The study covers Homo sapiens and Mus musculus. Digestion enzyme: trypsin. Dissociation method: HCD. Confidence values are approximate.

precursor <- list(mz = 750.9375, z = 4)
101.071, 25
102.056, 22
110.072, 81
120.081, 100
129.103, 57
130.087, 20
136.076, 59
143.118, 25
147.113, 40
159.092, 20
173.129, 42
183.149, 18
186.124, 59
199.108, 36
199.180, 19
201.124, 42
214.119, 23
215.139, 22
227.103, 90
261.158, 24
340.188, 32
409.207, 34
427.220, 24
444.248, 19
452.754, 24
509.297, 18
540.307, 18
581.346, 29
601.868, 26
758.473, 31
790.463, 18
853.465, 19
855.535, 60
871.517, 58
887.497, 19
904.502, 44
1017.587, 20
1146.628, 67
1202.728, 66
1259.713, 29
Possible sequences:
1) GLLHLQQNIEIPEISLPIHPIITNVAK (confidence 90%)
Mods: none; Monoisotopic mass: 2999.7172 Da; Backbone bonds with an ion: 9 of 26; Organism: Mus musculus; Observed mass: 2999.721 Da; Cleavage: one end was not made by the enzyme; Order not fixed by the main ion series: G1-Q7, P12-L16, P17-H19, I21-A26
Peak assignments:
227.10  PE internal
110.07  immonium H
1146.63  b_10
1202.73  y_11
855.54  y_8
186.12  NV-CO internal
871.52  y_16²⁺
129.10  y_1-H2O
904.50  b_8
201.12  y_2-NH3
147.11  y_1
199.11  PE-CO internal
340.19  EIP internal
758.47  y_7
581.35  y_16³⁺
1259.71  b_11
601.87  y_11²⁺
143.12  a_2
101.07  immonium Q
427.22  PEIS internal
452.75  b_8²⁺
214.12  NV internal
102.06  immonium E
215.14  IT internal
130.09  y_1-NH3
1017.59  b_9
540.31  PEISL internal
790.46  b_7
509.30  b_9²⁺